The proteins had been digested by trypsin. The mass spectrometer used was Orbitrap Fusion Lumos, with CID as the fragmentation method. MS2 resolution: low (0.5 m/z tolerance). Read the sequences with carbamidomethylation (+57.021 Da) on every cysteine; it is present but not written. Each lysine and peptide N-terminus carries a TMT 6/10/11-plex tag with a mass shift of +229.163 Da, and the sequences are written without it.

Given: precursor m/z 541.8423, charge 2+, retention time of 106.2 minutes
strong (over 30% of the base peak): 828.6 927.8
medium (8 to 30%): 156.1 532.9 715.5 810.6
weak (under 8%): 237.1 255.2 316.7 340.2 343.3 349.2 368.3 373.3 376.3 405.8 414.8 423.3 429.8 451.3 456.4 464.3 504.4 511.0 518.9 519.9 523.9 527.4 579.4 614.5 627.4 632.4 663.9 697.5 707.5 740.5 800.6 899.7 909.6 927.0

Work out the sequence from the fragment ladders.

At charge 2+, a precursor m/z of 541.8423 gives a neutral mass of 1081.670 Da.

y-ion ladder, read starting at the C-terminus, from H2O plus a proton (19.018):
y1 156.1: +137.1 = H
y2 255.2: +99.1 = V
y3 368.3: +113.1 = L/I
y? 740.5: +372.2 = possibly W + W
Beyond the last y ion, up to the whole peptide (MH+): 342.2 = L/I with the terminal +229.16

b ladder (N-terminus first), start = proton (1.007):
b? 527.4: +526.4 = a gap that fits C(+57.02) + H, after taking off the terminal +229.16 (order open)
b? 614.5: +87.1 = S
b? 715.5: +101.0 = T
b? 828.6: +113.1 = L/I
b? 927.8: +99.2 = V
The last b ion falls 136.9 short of MH+ minus water, which corresponds to H

Joining the ladders at b 527.4 and y 740.5: 184.2 = a gap that fits A + L/I, or P + S (order open)

Reading, N- to C-terminus: L<gap 184.2>STLVH (unresolved stretches are given as masses). Read L as L or I.

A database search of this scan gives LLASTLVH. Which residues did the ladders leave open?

LA accounts for the 184.2 gap (calc. 184.121).
Its calculated mass is 1081.670 Da, and the precursor gives 1081.670.

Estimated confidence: 99%
Ions assigned:
y1: 156.1
y2: 255.2
y3: 368.3
y4-H2O: 451.3
b3: 527.4
p-H2O(2+): 532.9
b4: 614.5
b5-H2O: 697.5
b5: 715.5
y7: 740.5
b6-H2O: 810.6
b6: 828.6
b7: 927.8